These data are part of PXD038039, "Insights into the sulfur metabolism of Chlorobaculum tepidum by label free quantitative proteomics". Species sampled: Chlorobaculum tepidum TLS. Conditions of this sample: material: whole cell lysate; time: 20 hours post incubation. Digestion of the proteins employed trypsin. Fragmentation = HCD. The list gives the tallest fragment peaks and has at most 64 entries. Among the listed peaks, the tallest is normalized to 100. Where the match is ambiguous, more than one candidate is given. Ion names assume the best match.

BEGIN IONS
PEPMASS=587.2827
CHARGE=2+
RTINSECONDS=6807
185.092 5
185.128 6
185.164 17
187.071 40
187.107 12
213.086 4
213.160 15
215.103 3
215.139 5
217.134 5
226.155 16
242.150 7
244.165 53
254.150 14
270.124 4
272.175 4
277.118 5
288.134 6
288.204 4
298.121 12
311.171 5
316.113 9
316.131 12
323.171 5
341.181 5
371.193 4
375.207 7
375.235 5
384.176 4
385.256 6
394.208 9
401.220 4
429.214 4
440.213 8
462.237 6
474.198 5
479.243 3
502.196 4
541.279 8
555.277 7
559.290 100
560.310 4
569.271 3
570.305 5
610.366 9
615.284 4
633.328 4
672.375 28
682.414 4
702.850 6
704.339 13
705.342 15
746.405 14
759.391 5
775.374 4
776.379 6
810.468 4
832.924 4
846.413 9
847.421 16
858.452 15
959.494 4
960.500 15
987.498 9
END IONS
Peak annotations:
185.092	internal PS
187.071	b2
226.155	y2-H2O
244.165	y2
288.134	internal EW-CO
298.121	internal EW-H2O
316.113	b3
316.131	internal EW
375.207	y3
429.214	internal EWL
462.237	y4
474.198	a4
502.196	b4
541.279	y5-H2O
559.290	y5
672.375	y6
858.452	y7
987.498	y8
Candidates, best first:
1. GEEWLPSMPK | 99%
Modifications: none
Error: -2.3 ppm
Explained intensity: 52%
Bond coverage: 7 of 9
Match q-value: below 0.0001
Taxon: Chlorobaculum tepidum
Precursor neutral mass: 1172.551 Da